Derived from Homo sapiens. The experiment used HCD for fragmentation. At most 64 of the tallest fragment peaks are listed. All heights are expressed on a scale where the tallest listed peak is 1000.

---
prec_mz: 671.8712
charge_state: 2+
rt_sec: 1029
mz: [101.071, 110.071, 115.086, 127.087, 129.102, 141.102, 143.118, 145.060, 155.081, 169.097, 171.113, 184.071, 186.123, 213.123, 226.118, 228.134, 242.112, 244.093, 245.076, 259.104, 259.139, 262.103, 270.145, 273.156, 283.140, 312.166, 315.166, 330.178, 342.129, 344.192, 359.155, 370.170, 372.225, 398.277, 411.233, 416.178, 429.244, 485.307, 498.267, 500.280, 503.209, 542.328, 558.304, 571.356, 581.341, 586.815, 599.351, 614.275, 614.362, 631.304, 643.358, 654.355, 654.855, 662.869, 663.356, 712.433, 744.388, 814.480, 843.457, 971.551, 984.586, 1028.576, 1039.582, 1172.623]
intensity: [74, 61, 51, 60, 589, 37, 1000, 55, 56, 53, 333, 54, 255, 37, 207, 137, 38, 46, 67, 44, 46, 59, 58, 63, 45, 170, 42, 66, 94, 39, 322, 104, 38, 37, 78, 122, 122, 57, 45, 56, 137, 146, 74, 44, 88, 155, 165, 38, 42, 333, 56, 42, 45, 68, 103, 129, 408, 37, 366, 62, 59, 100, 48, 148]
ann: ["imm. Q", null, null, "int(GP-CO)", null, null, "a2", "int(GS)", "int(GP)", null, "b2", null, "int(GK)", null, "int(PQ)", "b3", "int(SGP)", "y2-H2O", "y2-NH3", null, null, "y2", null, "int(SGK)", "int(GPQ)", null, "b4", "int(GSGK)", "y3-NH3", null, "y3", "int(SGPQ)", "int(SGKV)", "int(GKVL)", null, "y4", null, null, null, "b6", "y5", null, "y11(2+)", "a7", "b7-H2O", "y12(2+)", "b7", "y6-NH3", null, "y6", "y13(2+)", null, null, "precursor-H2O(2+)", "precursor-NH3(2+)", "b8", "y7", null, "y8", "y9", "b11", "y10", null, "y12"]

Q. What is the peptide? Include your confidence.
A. GIGSGKVLKSGPQD (prob. 0.99)

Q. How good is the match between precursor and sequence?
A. Since the calculated m/z is 671.8699, the error works out to +1.9 ppm.

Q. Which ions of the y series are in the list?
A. y2, y3, y4, y5, y6, y7, y8, y9, y10, y11, y12 and y13.

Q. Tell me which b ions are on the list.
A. b2, b3, b4, b6, b7, b8 and b11.